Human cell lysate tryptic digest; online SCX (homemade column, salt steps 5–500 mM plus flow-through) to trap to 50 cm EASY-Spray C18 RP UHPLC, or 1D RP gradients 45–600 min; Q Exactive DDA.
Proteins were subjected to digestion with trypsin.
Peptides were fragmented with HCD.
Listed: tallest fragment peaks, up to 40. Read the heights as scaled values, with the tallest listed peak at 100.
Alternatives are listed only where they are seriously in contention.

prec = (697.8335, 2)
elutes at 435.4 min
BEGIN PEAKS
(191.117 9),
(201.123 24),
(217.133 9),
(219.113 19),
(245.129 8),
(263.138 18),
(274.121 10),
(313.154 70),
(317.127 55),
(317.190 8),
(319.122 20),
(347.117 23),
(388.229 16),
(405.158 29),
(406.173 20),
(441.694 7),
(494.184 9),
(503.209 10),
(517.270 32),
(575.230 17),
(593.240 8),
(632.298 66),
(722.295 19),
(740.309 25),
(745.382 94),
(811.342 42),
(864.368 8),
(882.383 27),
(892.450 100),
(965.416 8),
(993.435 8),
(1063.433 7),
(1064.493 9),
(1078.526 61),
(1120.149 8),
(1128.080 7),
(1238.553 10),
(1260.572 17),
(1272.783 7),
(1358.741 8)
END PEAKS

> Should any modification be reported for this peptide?
Yes, the peptide bears carbamylation on the N-terminus and carbamidomethylation on C2.

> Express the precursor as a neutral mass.
The calculation (m/z − 1.00728) × 2 returns 1393.652 Da.

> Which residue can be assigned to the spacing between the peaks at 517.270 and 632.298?
The match is aspartate (D): gap 115.028, residue mass 115.027.

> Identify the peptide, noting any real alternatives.
[Carbamyl]-LC[Carbamidomethyl]WFLDEAAAR
Confidence in the match: 99%

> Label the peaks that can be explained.
317.127 b2; 317.190 y3; 319.122 internal-C[Carbamidomethyl]W-CO; 347.117 internal-C[Carbamidomethyl]W; 388.229 y4; 494.184 internal-C[Carbamidomethyl]WF; 503.209 b3; 517.270 y5; 632.298 y6; 745.382 y7; 892.450 y8; 1078.526 y9; 1238.553 y10

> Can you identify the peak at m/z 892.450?
The peak at m/z 892.450 belongs to y8, i.e. the last 8 residues (FLDEAAAR), charge 1+.

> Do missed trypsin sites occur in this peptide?
It has none.

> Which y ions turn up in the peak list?
y3, y4, y5, y6, y7, y8, y9 and y10.

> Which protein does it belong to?
6-phosphogluconolactonase (PGLS, O95336), residues 236 to 246.